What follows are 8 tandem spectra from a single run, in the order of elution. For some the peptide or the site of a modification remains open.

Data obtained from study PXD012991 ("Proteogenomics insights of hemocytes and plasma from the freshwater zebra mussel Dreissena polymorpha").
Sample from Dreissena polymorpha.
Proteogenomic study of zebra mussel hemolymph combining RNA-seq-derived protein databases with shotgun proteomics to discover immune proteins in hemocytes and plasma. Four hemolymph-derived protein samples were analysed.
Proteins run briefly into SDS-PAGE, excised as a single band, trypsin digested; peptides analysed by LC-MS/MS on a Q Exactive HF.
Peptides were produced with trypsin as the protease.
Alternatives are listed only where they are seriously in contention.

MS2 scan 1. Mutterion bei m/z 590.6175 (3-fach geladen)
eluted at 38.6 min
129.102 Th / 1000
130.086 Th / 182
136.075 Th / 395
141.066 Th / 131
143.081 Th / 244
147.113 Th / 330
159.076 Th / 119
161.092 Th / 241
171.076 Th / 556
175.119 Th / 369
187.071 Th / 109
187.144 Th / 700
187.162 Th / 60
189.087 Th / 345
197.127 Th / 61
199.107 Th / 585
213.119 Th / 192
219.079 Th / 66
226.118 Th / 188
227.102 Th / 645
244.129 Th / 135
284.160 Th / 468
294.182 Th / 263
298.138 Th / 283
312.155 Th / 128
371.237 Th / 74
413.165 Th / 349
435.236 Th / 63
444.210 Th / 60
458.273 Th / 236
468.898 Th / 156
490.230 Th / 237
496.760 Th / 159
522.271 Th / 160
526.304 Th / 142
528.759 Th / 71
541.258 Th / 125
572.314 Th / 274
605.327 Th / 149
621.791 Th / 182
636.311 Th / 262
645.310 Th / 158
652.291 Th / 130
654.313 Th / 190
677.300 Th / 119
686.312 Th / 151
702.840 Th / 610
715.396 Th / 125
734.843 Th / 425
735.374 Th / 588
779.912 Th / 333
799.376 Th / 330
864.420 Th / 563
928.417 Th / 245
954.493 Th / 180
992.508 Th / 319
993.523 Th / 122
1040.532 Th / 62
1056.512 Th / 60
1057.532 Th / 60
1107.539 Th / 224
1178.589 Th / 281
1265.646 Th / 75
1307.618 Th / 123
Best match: STLPEADKEYNSIM[Oxidation]R
Certainty: 99%
Monoisotopic mass: 1768.8302 Da
Intensity explained: 55%
Labelled peaks: Imm-Y = 136.075; a(2) = 161.092; b(2)-H2O = 171.076; y(1) = 175.119; b(2) = 189.087; b(3)-H2O = 284.160; internal-PEA = 298.138; y(3)-CH4SO = 371.237; internal-PEAD = 413.165; y(3) = 435.236; internal-EADK = 444.210; y(4)-CH4SO = 458.273; y(12)^3+ = 490.230; y(8)-CH4SO^2+ = 496.760; y(4) = 522.271; y(8)^2+ = 528.759; internal-PEADK = 541.258; y(5)-CH4SO = 572.314; y(10)^2+ = 621.791; y(5) = 636.311; y(11)-CH4SO^2+ = 654.313; y(11)^2+ = 686.312; y(12)-CH4SO^2+ = 702.840; y(12)^2+ = 734.843; y(6)-CH4SO = 735.374; y(6) = 799.376; y(7)-CH4SO = 864.420; y(7) = 928.417; y(8)-CH4SO = 992.508; y(8) = 1056.512; y(9)-CH4SO = 1107.539; y(11)-CH4SO = 1307.618

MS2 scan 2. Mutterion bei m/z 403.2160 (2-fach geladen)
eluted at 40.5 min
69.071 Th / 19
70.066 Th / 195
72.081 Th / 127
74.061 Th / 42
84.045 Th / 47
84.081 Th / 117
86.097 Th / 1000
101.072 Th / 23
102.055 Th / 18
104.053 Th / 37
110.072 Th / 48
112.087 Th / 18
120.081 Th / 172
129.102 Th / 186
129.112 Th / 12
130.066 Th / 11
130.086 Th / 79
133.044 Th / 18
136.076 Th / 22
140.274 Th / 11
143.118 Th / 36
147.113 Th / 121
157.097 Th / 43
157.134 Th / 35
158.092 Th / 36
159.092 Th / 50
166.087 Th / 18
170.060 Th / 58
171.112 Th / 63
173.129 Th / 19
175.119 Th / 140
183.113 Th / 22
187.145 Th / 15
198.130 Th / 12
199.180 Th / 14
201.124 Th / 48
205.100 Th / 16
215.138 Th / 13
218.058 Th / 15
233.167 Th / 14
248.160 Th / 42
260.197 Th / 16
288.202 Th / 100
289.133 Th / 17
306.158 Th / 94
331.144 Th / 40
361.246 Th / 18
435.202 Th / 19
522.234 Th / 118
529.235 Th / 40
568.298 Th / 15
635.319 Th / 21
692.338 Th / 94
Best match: LGLSEMR
Certainty: 50%
Competing matches: IGLSEMR (prob. 50%)
The I/L forms fit the peaks equally well.
Labelled peaks, taking the likeliest candidate: Imm-E-H2O = 84.045; Imm-L/I = 86.097; Imm-E = 102.055; Imm-M = 104.053; Imm-R-NH3 = 112.087; Imm-R = 129.112; a(2) = 143.118; y(1)-NH3 = 158.092; b(2) = 171.112; internal-LS-CO = 173.129; y(1) = 175.119; internal-LS-H2O = 183.113; internal-LS = 201.124; y(2)-NH3 = 289.133; y(2) = 306.158; y(3) = 435.202; y(4) = 522.234; y(5) = 635.319; y(6) = 692.338

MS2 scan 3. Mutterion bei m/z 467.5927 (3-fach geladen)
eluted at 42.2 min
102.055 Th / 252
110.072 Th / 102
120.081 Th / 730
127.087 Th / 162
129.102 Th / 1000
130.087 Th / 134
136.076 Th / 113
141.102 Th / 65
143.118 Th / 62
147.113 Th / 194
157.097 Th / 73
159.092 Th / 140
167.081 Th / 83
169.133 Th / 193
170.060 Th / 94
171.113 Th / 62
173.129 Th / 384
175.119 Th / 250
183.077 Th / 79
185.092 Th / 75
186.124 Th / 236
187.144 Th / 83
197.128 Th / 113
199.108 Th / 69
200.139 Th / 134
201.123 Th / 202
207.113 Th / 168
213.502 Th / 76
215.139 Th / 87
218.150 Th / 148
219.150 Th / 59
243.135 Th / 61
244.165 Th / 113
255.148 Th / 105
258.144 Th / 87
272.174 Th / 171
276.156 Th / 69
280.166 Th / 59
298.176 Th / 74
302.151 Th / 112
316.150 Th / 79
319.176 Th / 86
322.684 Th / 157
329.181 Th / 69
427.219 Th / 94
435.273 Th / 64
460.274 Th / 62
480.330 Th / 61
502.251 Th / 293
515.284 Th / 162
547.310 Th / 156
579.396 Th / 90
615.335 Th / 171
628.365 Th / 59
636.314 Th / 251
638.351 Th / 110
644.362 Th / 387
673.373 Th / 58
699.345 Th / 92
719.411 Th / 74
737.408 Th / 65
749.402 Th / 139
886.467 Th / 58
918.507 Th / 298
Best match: AKSIDLEPSLEAK
Certainty: 99%
Monoisotopic mass: 1399.7559 Da
Intensity explained: 37%
Labelled peaks: Imm-E = 102.055; y(1)-H2O = 129.102; y(1)-NH3 = 130.087; y(1) = 147.113; b(2) = 200.139; y(2)-NH3 = 201.123; y(2) = 218.150; b(5)^2+ = 258.144; internal-PSL-H2O = 280.166; internal-PSL = 298.176; internal-SID = 316.150; y(6)^2+ = 322.684; y(3)-H2O = 329.181; internal-LEPS = 427.219; y(4) = 460.274; b(5) = 515.284; y(5) = 547.310; b(6) = 628.365; y(6) = 644.362

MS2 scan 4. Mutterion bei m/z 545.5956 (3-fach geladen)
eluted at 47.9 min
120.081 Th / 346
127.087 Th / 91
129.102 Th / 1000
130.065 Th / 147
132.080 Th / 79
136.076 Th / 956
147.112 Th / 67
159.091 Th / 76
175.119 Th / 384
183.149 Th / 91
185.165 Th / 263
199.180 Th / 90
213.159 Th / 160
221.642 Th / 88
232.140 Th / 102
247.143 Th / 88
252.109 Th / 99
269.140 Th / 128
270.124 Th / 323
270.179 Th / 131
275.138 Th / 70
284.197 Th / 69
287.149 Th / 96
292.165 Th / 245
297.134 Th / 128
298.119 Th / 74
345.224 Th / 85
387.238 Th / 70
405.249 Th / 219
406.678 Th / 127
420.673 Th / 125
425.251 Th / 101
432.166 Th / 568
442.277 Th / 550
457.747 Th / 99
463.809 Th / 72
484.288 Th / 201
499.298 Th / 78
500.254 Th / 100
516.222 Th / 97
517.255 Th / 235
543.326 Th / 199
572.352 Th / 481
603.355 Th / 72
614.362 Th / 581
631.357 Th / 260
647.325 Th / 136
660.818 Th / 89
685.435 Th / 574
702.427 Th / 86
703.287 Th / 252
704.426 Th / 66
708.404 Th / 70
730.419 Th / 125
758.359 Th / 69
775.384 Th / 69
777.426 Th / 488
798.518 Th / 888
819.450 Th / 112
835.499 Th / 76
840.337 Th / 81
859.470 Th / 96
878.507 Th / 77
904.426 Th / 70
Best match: QWYENHYATPLGR
Certainty: 99%
Monoisotopic mass: 1633.7637 Da
Intensity explained: 35%
Labelled peaks: Imm-Y = 136.076; Imm-W = 159.091; y(1) = 175.119; y(4)^2+ = 221.642; y(2) = 232.140; a(2) = 287.149; b(2)-H2O = 297.134; b(2)-NH3 = 298.119; y(3) = 345.224; b(6)-H2O^2+ = 420.673; y(4)-NH3 = 425.251; y(4) = 442.277; y(8)^2+ = 457.747; y(5) = 543.326; y(6) = 614.362; y(11)^2+ = 660.818; b(5)-H2O = 703.287; y(7) = 777.426; b(6)-H2O = 840.337

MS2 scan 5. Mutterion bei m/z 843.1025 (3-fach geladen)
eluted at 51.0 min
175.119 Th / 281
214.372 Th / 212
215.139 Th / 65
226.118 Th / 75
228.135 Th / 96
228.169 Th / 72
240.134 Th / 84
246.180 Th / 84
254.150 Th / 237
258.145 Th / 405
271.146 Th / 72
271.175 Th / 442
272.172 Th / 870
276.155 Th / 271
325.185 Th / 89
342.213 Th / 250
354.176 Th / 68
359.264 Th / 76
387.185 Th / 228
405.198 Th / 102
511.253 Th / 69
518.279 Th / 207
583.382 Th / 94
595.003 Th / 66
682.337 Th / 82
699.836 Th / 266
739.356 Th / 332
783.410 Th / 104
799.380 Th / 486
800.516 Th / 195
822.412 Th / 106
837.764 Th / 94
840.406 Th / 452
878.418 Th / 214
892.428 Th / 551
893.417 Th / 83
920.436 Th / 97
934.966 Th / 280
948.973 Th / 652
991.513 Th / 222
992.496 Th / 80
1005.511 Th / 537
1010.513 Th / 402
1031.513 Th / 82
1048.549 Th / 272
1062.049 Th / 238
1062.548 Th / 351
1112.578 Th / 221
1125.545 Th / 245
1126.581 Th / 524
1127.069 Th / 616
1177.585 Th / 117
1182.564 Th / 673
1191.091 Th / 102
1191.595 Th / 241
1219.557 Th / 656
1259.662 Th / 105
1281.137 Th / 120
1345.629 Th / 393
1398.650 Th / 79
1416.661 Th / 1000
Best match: LRQQQEQSERDAQWLILEEK
Certainty: 90%
Monoisotopic mass: 2526.2827 Da
Intensity explained: 40%
Labelled peaks: y(2)-H2O = 258.145; y(2) = 276.155; y(3)-H2O = 387.185; y(3) = 405.198; y(4) = 518.279; b(11)^2+ = 699.836; b(6) = 783.410; b(13)^2+ = 799.380; b(14)^2+ = 892.428; b(15)^2+ = 948.973; y(16)-H2O^2+ = 992.496; b(16)^2+ = 1005.511; b(17)^2+ = 1062.049; b(17)^2+ isotope = 1062.548; y(9)-NH3 = 1112.578; b(18)^2+ = 1126.581; b(19)-NH3^2+ = 1182.564; b(19)^2+ = 1191.091; b(19)^2+ isotope = 1191.595; b(11) = 1398.650

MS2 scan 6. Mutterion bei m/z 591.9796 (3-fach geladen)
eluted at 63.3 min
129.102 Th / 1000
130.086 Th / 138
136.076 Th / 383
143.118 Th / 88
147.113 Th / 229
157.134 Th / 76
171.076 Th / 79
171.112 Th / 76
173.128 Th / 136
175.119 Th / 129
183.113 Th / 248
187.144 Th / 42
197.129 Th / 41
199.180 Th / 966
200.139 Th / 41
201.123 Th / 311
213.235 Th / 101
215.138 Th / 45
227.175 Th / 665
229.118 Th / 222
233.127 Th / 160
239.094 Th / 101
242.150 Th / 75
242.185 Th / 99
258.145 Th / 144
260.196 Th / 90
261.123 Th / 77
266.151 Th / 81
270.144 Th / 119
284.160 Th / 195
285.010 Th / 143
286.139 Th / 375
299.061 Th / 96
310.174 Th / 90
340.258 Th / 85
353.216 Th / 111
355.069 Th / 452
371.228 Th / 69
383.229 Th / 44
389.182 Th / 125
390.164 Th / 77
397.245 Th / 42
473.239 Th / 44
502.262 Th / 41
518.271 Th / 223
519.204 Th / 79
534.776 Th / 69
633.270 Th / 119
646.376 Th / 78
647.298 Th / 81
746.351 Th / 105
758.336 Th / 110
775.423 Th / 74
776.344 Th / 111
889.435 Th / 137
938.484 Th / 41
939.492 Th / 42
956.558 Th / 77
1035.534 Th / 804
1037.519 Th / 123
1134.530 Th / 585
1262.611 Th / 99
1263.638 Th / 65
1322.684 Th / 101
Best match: LDGLIKPYQLC[Carbamidomethyl]YYK
Certainty: 99%
Monoisotopic mass: 1772.9171 Da
Intensity explained: 36%
Labelled peaks: y(1)-H2O = 129.102; y(1)-NH3 = 130.086; Imm-Y = 136.076; y(1) = 147.113; a(2) = 201.123; b(2) = 229.118; a(3) = 258.145; b(3) = 286.139; y(2) = 310.174; internal-PYQ = 389.182; y(3) = 473.239; internal-PYQL = 502.262; y(4) = 633.270; y(5) = 746.351; y(8) = 1134.530; y(9) = 1262.611
Looks chimeric with: LLIISTVPYEEKEIK (3+), giving b(2) = 227.175; y(2) = 260.196; b(3) = 340.258; y(5) = 646.376; y(6) = 775.423; y(7) = 938.484; y(8) = 1035.534; y(11) = 1322.684

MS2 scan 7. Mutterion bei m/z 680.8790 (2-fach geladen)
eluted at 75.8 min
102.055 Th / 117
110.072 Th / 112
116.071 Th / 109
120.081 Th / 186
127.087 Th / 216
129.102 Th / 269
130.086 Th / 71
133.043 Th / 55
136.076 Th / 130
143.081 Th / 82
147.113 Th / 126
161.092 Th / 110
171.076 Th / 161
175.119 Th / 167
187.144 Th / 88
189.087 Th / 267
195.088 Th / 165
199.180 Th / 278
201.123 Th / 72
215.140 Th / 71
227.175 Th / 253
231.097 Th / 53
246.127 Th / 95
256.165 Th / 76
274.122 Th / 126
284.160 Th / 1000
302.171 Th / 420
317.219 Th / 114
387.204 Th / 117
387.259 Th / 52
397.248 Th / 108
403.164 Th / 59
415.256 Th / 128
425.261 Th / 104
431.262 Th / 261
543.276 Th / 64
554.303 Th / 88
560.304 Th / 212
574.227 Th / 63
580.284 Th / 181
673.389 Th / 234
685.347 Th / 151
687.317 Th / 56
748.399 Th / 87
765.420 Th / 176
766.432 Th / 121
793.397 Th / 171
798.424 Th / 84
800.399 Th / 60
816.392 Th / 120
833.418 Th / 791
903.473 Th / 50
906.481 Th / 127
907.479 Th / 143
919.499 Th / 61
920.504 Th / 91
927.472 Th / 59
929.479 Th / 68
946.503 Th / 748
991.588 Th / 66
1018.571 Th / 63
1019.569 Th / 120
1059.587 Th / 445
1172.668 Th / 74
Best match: STILLC[Carbamidomethyl]LENGLK
Certainty: 99%
Monoisotopic mass: 1359.7432 Da
Intensity explained: 67%
Labelled peaks: Imm-E = 102.055; y(1)-H2O = 129.102; y(1)-NH3 = 130.086; Imm-C(cam) = 133.043; y(1) = 147.113; a(2) = 161.092; b(2)-H2O = 171.076; internal-TI-CO = 187.144; b(2) = 189.087; internal-IL-CO = 199.180; internal-TI = 215.140; internal-IL = 227.175; internal-LC[Carbamidomethyl]-CO = 246.127; internal-LC[Carbamidomethyl] = 274.122; b(3)-H2O = 284.160; b(3) = 302.171; y(3) = 317.219; internal-LLC[Carbamidomethyl] = 387.204; a(4) = 387.259; b(4)-H2O = 397.248; internal-C[Carbamidomethyl]LE = 403.164; b(4) = 415.256; y(4) = 431.262; y(5)-NH3 = 543.276; y(5) = 560.304; y(6) = 673.389; y(7)-NH3 = 816.392; y(7) = 833.418; y(8)-NH3 = 929.479; y(8) = 946.503; y(9) = 1059.587; y(10) = 1172.668

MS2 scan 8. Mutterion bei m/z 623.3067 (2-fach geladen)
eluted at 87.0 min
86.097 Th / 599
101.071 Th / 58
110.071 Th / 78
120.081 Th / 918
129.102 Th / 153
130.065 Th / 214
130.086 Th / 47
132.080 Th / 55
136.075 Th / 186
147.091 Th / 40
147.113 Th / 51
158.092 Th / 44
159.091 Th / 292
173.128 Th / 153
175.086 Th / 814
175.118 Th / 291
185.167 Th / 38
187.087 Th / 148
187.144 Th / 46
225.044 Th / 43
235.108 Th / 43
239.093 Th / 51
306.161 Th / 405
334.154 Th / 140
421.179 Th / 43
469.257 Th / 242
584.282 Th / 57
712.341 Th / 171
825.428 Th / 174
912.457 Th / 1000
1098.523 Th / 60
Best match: FWSLQDFFR
Certainty: 99%
Monoisotopic mass: 1244.5978 Da
Intensity explained: 67%
Labelled peaks: Imm-L/I = 86.097; Imm-Q = 101.071; Imm-F = 120.081; y(1)-NH3 = 158.092; Imm-W = 159.091; y(1) = 175.118; a(2) = 306.161; b(2) = 334.154; y(3) = 469.257; y(4) = 584.282; y(5) = 712.341; y(6) = 825.428; y(7) = 912.457; y(8) = 1098.523